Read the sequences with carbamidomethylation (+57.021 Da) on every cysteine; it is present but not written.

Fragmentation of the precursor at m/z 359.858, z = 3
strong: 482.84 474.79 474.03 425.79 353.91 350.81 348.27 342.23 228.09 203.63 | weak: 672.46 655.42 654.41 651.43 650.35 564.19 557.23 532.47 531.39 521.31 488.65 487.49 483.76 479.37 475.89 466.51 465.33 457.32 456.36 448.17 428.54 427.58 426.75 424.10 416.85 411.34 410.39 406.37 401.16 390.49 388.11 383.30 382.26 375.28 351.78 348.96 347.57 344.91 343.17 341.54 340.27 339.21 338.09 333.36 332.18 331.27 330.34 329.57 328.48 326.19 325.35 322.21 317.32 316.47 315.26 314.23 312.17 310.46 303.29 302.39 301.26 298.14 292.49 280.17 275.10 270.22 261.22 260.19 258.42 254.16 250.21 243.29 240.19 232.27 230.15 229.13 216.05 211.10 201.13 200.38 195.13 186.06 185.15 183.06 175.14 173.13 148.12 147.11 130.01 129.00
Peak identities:
147.11,y1 +K
203.63,y3^2 +MK
521.31,y4 +D
261.22,y4^2
650.35,y5 +E
382.26,y6^2 +I
425.79,y7^2 +S
482.84,y8^2 +N
228.09,b2 +LN
315.26,b3 +S
474.03,y8-18^2
211.10,b2-17
353.91,prec-18^3
651.43,y5 M+1
Rank 1: LNSIEDMKK
Confidence: high, 99%
Alternative assignments: none in contention
Modified residues: none; Monoisotopic mass: 1076.5536 Da; Matched intensity: 56%; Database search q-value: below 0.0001; From protein: pyridoxal kinase (thiD, A0A0H3K777); Position in protein: 152-160; Organism: Staphylococcus aureus; Residues the ladder does not order: M7-K8

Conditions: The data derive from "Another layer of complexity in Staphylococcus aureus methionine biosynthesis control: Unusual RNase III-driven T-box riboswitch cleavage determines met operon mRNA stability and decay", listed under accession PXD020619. Derived from Staphylococcus aureus subsp. aureus str. Newman. Peptides were generated by digestion with trypsin. The peptide ions were fragmented by CID. Fragment m/z values are accurate only to about 0.5.